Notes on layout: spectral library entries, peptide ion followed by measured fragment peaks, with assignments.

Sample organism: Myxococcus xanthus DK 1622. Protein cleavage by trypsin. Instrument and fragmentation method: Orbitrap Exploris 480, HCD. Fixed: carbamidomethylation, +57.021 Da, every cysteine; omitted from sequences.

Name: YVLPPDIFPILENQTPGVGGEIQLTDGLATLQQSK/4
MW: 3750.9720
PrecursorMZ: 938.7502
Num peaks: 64
254.150 64 int(PGV)
263.139 718 b2
310.140 72 int(PPD)
345.176 87 y3-NH3
357.177 102 int(LEN)
362.204 183 y3
376.223 216 b3
423.224 128 int(LPPD)
472.251 67 y4-H2O
473.247 96
485.237 85 int(LENQ)
490.263 274 y4
497.235 220 int(PGVGGE)
570.293 214 int(PPDIF)
603.348 253 y5
610.319 189
614.314 71
632.832 134
674.847 130
683.359 454
695.372 74 int(PILENQ)
704.395 571 y6
738.377 209
740.396 86
763.316 77
775.431 707 y7
780.426 225 b7-H2O
796.419 101
798.437 258 b7
851.460 138 y16(2+)
870.963 76 y17-H2O(2+)
871.463 105 y17-NH3(2+)
888.515 98 y8
893.514 172
922.962 72
945.523 768
952.509 97
997.534 135 y20-H2O(2+)
1006.540 999 y20(2+)
1022.556 162
1042.547 69
1043.546 95 y10-NH3
1057.074 144 y21(2+)
1057.561 178
1060.564 355 y10
1067.537 114
1110.563 67
1124.561 107
1136.599 77
1155.646 197 b10
1161.610 504 y11
1237.643 81
1264.658 106
1268.719 156 b11
1274.691 224 y12
1348.697 71
1365.703 174
1397.773 117 b12
1402.768 109 y13
1403.750 81
1723.904 67 b15-NH3
1740.940 148 b15
1741.919 163
1742.899 80
Conf.: 0.99

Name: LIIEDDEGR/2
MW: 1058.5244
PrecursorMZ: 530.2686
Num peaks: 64
254.158 26
273.643 21
283.175 28
288.202 23
296.197 31
301.187 299
312.155 16
323.208 43
324.192 37
340.258 15 b3
341.219 48
356.689 19
361.184 105 y3
399.182 17
407.229 86
409.229 13
417.185 67 y7(2+)
425.241 37
430.704 20
432.255 18
448.220 14
476.211 76 y4
477.283 15
478.267 33
481.278 52
483.270 18
488.288 15
488.787 131
495.293 31
511.778 15
512.270 20
520.786 322
528.267 14
545.275 207
546.278 228
552.313 19
553.332 23
560.315 57
574.216 14 y5-NH3
591.237 220 y5
616.310 59
617.317 88
653.363 49
654.363 62
661.365 31
676.384 16
695.376 14
702.262 39 y6-H2O
712.374 23
717.360 114
718.363 222
720.278 432 y6
731.400 20
739.378 19
740.381 39
752.433 46
753.435 101
816.442 53
817.433 193
833.364 999 y7
860.439 34
930.493 17
946.446 71 y8
961.488 14
Conf.: 0.99

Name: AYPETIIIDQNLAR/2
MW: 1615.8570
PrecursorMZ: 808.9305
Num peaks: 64
257.124 318
276.167 40
310.140 12
324.198 19
325.187 165
328.151 29
342.203 94
352.197 154
353.182 396
370.209 174
375.236 91
414.271 33
424.256 83
441.234 19
451.267 90
452.250 299
455.287 15
469.278 49
470.270 18
490.263 36
577.294 81
580.310 75
581.293 220
583.344 12
598.318 69
601.336 18 y5
604.356 19
659.823 14
664.326 271
666.384 12
672.814 12
682.882 19 y12-H2O(2+)
683.388 19 y12-H2O(2+) iso1
691.888 41 y12(2+)
693.396 49
694.380 80
711.404 51
716.376 24 y6
735.895 13
744.452 43
775.354 31
790.917 28
791.415 78
793.368 432
799.922 999 precursor-H2O(2+)
806.474 16
824.488 15
829.457 49 y7
888.435 12
906.452 700
935.514 23
942.540 72 y8
1019.536 449
1055.616 21 y9
1130.571 51
1148.579 654
1149.260 13
1156.654 32 y10
1224.614 12
1247.647 569
1360.733 399
1362.712 12
1382.762 15 y12
1383.780 16
Conf.: 0.90

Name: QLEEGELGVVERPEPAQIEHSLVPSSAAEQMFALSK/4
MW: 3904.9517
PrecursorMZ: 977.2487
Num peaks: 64
259.093 97 int(EE)
276.167 48
298.103 50 int(EEG-H2O)
316.115 72 int(EEG)
347.230 42 y3
354.166 153 b3-NH3
371.193 79 b3
418.267 39 y4
483.211 77 b4-NH3
540.230 72 b5-NH3
565.338 51 y5
669.274 129 b6-NH3
683.838 200 y13(2+)
696.381 60 y6
741.708 52
743.886 43
764.716 41
770.720 134
793.415 62
799.404 49
802.415 116
808.417 194
821.934 67
824.435 78 y7
832.106 60
841.441 363
847.446 54 b23(3+)
871.468 157
902.455 49
928.009 100
953.478 72 y8
968.489 69
968.743 53
971.508 40
972.742 301 precursor-H2O(4+)
972.993 656 precursor-NH3(4+)
973.246 652 precursor-NH3(4+) iso1
979.497 38 b18-NH3(2+)
984.501 78 y27(3+)
1021.047 108
1022.020 51
1024.515 92 y9
1036.536 191 y29(3+)
1044.020 59 b19-NH3(2+)
1074.232 121 y30(3+)
1085.568 70
1095.554 43 y10
1117.245 40 y31(3+)
1136.250 178 y32(3+)
1150.086 150
1173.593 56
1179.261 130 y33(3+)
1212.609 48 b22-NH3(2+)
1222.272 184 y34(3+)
1260.319 44
1260.633 40
1261.668 42
1262.144 153 b23-NH3(2+)
1269.620 45 y12
1270.636 62
1366.671 999 y13
1465.738 114 y14
1578.799 47
1665.866 40 y16
Conf.: 0.99